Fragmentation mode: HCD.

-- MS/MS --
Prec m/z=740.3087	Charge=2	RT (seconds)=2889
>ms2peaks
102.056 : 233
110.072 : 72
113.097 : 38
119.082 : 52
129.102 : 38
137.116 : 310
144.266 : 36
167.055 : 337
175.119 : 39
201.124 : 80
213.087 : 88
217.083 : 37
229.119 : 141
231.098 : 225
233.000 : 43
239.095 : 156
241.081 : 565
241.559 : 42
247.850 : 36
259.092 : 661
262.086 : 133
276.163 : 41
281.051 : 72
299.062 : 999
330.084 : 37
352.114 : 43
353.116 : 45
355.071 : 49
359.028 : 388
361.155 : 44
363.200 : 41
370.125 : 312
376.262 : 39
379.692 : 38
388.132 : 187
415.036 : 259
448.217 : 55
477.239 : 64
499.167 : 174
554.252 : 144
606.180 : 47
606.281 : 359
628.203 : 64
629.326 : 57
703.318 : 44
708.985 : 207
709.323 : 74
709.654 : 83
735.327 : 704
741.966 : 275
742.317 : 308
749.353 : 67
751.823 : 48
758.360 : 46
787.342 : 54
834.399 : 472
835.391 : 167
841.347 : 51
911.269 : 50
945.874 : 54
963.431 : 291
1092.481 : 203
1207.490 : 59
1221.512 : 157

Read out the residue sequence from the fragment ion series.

A precursor at m/z 740.3087 with charge 2+ means a neutral mass of 1478.603 Da.

y series | from C-terminus | start H2O + H+ (19.018):
y1 175.119: +156.101 = R
y2 276.163: +101.044 = T
y3 363.200: +87.037 = S
y4 477.239: +114.039 = N
y5 606.281: +129.042 = E
y6 735.327: +129.046 = E
y7 834.399: +99.072 = V
y8 963.431: +129.032 = E
y9 1092.481: +129.050 = E
y10 1221.512: +129.031 = E
Step from the final y ion to the whole peptide (MH+): 258.10 = possibly E + E

The b ladder begins at 1.007 (a proton) and is read from the N-terminus:
b2 259.092: +258.085 = possibly E + E
b3 388.132: +129.040 = E

These steps get as far as [gap 258.085]EEEVEENSTR, leaving the gaps open.

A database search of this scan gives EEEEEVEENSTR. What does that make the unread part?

- EE: calculated 258.085, observed 258.085
The whole peptide comes to 1478.601 Da, against 1478.603 measured.

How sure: 0.99
Matched peaks: 102.056: a1+, 175.119: y1+, 201.124: int. EV-CO, 229.119: int. EV, 231.098: a2+, 241.081: b2-H2O+, 259.092: b2+, 276.163: y2+, 363.200: y3+, 370.125: b3-H2O+, 388.132: b3+, 477.239: y4+, 499.167: b4-H2O+, 606.281: y5+, 628.203: b5-H2O+, 735.327: y6+, 834.399: y7+, 963.431: y8+, 1092.481: y9+, 1221.512: y10+